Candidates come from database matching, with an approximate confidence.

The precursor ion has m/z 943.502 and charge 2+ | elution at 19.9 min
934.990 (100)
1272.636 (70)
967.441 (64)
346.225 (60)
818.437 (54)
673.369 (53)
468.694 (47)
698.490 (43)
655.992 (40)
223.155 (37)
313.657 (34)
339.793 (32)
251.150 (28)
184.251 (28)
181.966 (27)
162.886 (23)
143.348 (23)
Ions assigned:
y6+	673.369
y11+	1272.636
y14++ +ILH	818.437
b2+ +HI	251.150
b3-H2O+	346.225
a2+	223.155
precursor-NH3++	934.990
Possible identities:
#1 HIILHNNENKPVTNSR (confidence 0.60)

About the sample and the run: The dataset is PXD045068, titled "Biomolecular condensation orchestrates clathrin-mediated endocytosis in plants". Species of origin: Arabidopsis thaliana. Proteolytic enzyme: trypsin. The spectra were recorded on Q Exactive.